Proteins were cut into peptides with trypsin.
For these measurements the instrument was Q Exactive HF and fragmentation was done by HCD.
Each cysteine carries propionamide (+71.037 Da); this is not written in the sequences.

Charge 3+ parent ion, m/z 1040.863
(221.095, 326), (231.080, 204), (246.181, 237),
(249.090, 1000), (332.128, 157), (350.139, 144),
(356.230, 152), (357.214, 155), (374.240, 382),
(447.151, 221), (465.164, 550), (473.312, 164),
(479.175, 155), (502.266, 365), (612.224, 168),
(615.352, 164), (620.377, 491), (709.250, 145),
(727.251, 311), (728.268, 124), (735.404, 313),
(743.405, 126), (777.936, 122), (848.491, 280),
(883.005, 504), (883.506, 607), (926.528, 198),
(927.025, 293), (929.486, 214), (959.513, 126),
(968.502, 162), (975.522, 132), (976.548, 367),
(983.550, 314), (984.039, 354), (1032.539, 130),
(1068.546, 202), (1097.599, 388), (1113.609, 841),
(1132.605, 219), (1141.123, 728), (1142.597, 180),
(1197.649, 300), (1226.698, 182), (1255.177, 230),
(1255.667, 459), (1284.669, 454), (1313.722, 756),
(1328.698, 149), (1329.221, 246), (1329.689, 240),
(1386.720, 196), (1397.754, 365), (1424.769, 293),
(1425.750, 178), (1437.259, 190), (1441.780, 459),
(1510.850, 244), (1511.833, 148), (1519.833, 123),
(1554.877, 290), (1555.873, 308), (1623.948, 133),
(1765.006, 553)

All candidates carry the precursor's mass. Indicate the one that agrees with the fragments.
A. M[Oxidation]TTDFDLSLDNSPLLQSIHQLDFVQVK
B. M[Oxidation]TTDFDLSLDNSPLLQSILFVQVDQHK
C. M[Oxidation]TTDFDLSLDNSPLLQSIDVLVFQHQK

A - M[Oxidation]TTDFDLSLDNSPLLQSIHQLDFVQVK. b and y ions that find a matching peak: 27 for A, 20 for B and 20 for C.

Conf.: 99%
Annotated peaks:
| m/z | ion |
|---|---|
| 221.10 | a2 |
| 231.08 | b2-H2O |
| 246.18 | y2 |
| 249.09 | b2 |
| 332.13 | b3-H2O |
| 350.14 | b3 |
| 356.23 | y3-H2O |
| 357.21 | y3-NH3 |
| 374.24 | y3 |
| 447.15 | b4-H2O |
| 465.16 | b4 |
| 473.31 | y4 |
| 479.18 | int(TDFD) |
| 612.22 | b5 |
| 620.38 | y5 |
| 709.25 | b6-H2O |
| 727.25 | b6 |
| 735.40 | y6 |
| 777.94 | y13 2+ |
| 848.49 | y7 |
| 883.01 | y15 2+ |
| 883.51 | y15 2+ isotope |
| 926.53 | y16 2+ |
| 927.03 | y16 2+ isotope |
| 959.51 | y8-NH3 |
| 976.55 | y8 |
| 983.55 | y17 2+ |
| 1032.54 | y18-NH3 2+ |
| 1097.60 | y19 2+ |
| 1113.61 | y9 |
| 1132.61 | y20-NH3 2+ |
| 1141.12 | y20 2+ |
| 1197.65 | y21 2+ |
| 1226.70 | y10 |
| 1255.18 | y22 2+ |
| 1313.72 | y11 |
| 1328.70 | y23 2+ |
| 1424.77 | y12-NH3 |
| 1441.78 | y12 |
| 1554.88 | y13 |
| 1555.87 | y13 isotope |
| 1765.01 | y15 |